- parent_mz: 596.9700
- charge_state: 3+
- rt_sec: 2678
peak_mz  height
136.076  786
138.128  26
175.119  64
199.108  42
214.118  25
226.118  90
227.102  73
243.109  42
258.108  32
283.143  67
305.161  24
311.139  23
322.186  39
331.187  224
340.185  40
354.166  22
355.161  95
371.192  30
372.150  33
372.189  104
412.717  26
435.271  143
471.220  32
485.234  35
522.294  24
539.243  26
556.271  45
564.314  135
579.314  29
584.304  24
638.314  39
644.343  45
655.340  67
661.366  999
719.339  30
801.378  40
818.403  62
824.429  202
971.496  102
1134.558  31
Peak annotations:
136.076: imm Y
175.119: y1
199.108: int. PE-CO
214.118: b2
227.102: int. PE
243.109: int. NQ
258.108: int. QE
283.143: int. YF-CO
305.161: y2-NH3
311.139: int. YF
322.186: y2
331.187: y5²⁺
340.185: int. PEL
371.192: int. QEL
372.150: int. NQE
412.717: y6²⁺
435.271: y3
471.220: b4
485.234: int. NQEL
564.314: y4
584.304: b5
638.314: b6-NH3
644.343: y5-NH3
655.340: b6
661.366: y5
801.378: b7-NH3
818.403: b7
824.429: y6
971.496: y7
1134.558: y8
Candidates, best first:
- VNQELAYFYPELFR (prob. 0.99)
Modified residues: none; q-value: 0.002; Cleavage: one end was not made by the enzyme; Order not shown by the fragments: V1-N2, Q3-E4

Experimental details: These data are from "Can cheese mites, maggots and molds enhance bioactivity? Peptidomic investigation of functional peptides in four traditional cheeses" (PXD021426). Species listed for the study: Bos taurus and Ovis aries. Conditions of this sample: material: cheese; extract: water extract, Folch upper phase, C18 SPE peptides. Protease for the digest: trypsin. Acquisition was done on Q Exactive.